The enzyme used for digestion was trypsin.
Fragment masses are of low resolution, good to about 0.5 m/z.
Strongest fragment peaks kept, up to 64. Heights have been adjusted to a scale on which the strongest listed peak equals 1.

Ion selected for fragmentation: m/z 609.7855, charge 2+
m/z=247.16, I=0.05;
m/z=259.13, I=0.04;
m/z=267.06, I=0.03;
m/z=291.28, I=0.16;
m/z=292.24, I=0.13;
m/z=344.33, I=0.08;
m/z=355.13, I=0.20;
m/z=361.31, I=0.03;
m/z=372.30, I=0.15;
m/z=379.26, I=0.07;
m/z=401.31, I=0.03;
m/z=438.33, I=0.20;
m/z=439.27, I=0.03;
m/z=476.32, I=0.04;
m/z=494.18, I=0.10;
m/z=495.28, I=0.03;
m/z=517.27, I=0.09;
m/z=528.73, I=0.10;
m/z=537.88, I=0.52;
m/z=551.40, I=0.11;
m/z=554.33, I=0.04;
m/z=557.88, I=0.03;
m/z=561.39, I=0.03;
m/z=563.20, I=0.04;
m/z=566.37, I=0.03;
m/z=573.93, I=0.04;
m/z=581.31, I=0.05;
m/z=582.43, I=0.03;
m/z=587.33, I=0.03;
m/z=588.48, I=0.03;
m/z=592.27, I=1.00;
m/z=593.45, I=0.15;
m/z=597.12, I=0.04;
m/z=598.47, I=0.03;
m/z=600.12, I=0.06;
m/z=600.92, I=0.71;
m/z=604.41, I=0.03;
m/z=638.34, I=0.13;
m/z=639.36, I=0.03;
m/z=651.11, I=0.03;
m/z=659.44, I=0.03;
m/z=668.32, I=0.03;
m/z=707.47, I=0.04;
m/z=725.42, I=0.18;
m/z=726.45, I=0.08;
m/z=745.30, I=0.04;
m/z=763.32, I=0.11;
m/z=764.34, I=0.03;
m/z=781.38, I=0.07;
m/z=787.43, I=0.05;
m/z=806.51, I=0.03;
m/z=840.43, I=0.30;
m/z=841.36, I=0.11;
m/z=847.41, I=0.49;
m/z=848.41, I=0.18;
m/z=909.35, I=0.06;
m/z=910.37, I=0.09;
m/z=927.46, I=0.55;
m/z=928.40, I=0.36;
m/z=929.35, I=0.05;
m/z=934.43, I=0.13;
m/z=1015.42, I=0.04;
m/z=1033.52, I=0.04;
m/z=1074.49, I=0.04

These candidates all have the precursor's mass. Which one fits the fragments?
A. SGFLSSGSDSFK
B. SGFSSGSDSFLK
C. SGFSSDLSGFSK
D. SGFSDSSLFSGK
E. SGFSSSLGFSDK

SGFSDSSLFSGK, labeled D. b and y ions matched in the spectrum: 5 for A, 9 for B, 11 for C, 17 for D and 7 for E.

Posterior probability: 0.99
Fragment assignments: 291.28 (y3), 438.33 (y4), 551.40 (y5), 638.34 (y6), 725.42 (y7), 840.43 (y8), 927.46 (y9), 1074.49 (y10), 537.88 (y10 2+), 566.37 (y11 2+), 379.26 (b4), 494.18 (b5), 581.31 (b6), 668.32 (b7), 781.38 (b8), 1015.42 (b10), 707.47 (y7-H2O), 361.31 (b4-H2O), 476.32 (b5-H2O), 563.20 (b6-H2O), 763.32 (b8-H2O), 910.37 (b9-H2O or y9-NH3), 600.92 (parent-H2O 2+), 439.27 (y4 isotope), 495.28 (b5 isotope), 639.36 (y6 isotope), 726.45 (y7 isotope), 764.34 (b8-H2O isotope), 841.36 (y8 isotope)